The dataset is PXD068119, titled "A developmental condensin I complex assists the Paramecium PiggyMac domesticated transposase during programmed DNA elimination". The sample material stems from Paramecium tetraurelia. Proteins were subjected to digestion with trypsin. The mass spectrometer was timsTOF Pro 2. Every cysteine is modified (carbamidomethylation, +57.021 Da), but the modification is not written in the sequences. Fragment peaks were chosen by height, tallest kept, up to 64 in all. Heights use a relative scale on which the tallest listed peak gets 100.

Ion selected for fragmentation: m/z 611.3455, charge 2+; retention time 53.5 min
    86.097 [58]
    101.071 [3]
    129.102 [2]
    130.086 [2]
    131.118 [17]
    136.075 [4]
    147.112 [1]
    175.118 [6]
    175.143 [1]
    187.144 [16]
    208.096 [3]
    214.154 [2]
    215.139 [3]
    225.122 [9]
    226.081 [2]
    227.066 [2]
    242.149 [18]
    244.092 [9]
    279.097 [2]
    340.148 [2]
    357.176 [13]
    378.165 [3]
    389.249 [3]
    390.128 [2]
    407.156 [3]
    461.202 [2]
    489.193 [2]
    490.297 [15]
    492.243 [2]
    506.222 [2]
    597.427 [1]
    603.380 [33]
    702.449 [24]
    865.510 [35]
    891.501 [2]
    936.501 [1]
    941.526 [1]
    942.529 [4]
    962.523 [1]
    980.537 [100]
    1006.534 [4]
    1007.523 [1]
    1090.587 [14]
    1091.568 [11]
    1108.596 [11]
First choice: IQDYVLTTIR
Confidence: very high
Other possibilities: none
Monoisotopic mass: 1220.6765 Da
Explained intensity: 88%
Backbone bonds with an ion: 8 of 9
Fragment ions: y1 175.12, y3 389.25, y4 490.30, y5 603.38, y6 702.45, y7 865.51, y8 980.54, y9 1108.60, b2 242.15, b3 357.18, y8-H2O 962.52, y9-H2O 1090.59, y9-NH3 1091.57, b2-NH3 225.12, b3-NH3 340.15, a2 214.15, int LT-CO 187.14, int LT 215.14, int QD 244.09, int DY 279.10, int DYV 378.17, int QDY 407.16, int QDYV 506.22, Imm-L/I 86.10, Imm-Q 101.07, Imm-Y 136.08